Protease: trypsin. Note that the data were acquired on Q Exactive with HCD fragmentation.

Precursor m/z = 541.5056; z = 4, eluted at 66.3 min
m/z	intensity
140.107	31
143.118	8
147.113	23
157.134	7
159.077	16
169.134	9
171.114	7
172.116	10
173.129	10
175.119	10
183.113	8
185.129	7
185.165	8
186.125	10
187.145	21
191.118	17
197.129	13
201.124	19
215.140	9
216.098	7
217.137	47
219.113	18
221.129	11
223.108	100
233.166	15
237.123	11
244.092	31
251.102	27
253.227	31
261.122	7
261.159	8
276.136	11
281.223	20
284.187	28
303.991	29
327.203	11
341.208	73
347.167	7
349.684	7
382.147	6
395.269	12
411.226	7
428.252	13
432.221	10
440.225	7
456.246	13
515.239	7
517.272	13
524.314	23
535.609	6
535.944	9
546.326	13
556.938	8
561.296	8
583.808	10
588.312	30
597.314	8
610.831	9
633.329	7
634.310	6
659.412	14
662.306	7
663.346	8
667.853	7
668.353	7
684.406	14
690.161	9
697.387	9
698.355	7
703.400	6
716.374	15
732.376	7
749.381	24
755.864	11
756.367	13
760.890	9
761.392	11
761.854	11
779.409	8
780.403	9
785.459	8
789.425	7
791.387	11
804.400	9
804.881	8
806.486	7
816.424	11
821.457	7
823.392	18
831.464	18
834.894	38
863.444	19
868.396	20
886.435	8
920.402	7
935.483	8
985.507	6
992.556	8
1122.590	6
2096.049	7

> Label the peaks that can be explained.
y1 +K (147.113); y6 (749.381); y7 +H (886.435); y8 +V (985.507); y10²⁺ +HA (597.314); y12²⁺ +MA (698.355); y13²⁺ +D (755.864); y14²⁺ +A (791.387); y15²⁺ +S (834.894); y15³⁺ (556.938); b2 +SY (251.102); b3 +M (382.147); y5-H2O (634.310); y10-H2O²⁺ (588.312); a2 (223.108); y13²⁺+i (756.367)

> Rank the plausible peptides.
SYMISADMAHAVHPNYLDK
Certainty: 99%

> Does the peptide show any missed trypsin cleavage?
The peptide contains none.

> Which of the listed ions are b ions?
b2 and b3.

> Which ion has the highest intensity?
m/z 223.108 = a2; the first 2 residues (SY), charge 1+, minus CO.

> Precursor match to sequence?
m/z calculated: 541.5054. Resulting error: +0.4 ppm.